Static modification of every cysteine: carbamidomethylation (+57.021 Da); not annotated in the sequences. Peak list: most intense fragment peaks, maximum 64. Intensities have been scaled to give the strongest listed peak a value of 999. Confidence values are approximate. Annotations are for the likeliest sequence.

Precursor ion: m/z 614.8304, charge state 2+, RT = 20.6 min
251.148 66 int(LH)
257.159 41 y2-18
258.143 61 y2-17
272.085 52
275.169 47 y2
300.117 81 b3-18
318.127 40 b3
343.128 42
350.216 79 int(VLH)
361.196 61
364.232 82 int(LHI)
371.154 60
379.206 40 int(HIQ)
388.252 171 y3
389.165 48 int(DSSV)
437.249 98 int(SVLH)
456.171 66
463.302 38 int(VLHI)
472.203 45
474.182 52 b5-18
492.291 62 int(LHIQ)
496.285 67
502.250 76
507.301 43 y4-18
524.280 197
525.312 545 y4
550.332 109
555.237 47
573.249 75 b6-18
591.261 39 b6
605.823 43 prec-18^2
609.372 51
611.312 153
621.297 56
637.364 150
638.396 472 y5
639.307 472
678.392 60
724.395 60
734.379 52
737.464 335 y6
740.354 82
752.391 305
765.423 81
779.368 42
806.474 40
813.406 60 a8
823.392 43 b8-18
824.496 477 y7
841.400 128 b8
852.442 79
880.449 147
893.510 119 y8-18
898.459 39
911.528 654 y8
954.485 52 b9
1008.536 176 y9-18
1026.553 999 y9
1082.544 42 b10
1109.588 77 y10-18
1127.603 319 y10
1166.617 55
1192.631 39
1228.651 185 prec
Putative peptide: TTDSSVLHIQK 99%
Modifications: none | Molecular formula: C52H89N15O19 | Error: +0.3 ppm | Intensity explained: 68% | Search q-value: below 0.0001 | Protein: Apolipoprotein M (LOC113120064, A0A6P6RJ17) | Protein positions: 65-75 | Neutral mass: 1227.646 Da

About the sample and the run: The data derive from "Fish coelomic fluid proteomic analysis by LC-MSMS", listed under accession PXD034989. Enzyme: trypsin. Mass spectrometer: timsTOF Pro.